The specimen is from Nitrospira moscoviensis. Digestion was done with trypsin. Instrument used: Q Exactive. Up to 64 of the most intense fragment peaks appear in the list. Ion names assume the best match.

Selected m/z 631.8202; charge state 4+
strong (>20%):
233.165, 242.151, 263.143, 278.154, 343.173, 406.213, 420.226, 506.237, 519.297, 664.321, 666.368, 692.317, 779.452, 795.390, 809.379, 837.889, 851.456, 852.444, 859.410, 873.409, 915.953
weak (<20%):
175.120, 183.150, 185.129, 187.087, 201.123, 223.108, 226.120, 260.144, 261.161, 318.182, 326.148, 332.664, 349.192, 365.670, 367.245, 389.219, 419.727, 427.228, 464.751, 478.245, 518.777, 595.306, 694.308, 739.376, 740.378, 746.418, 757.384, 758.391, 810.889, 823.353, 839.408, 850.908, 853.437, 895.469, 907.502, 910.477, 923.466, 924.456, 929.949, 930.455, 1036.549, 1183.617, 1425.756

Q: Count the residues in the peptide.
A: Peptide length = 22 residues.

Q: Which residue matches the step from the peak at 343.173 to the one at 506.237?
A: The peaks are 163.064 apart, matching tyrosine (Y) with residue mass 163.063.

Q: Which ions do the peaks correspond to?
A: 278.154 (y2), 349.192 (y3), 406.213 (y4), 519.297 (y5), 666.368 (y6), 779.452 (y7), 907.502 (y9), 851.456 (y16^2), 343.173 (b3), 506.237 (b4), 692.317 (b5), 823.353 (b6), 595.306 (b9^2), 809.379 (b13^2), 837.889 (b14^2), 873.409 (b15^2), 929.949 (b16^2), 260.144 (y2-H2O), 326.148 (b3-NH3), 478.245 (a4), 664.321 (a5), 185.129 (int. AL), 233.165 (int. LF-CO), 242.151 (int. GAL), 261.161 (int. LF), 318.182 (int. FLG), 367.245 (int. PLR), 389.219 (int. GALF), 930.455 (b16^2+i)

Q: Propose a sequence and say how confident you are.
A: {"RADYWMPLRPESDGALFLGAMK": "99%"}

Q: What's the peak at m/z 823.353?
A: The identity of the m/z 823.353 peak is b6: the first 6 residues (RADYWM), charge 1+.

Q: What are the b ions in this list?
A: b3, b4, b5, b6, b9, b13, b14, b15 and b16.

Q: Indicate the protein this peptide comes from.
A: Putative Nitrite oxidoreductase, alpha subunit (NITMOv2_4538, A0A0K2GJY5), residues 344 to 365.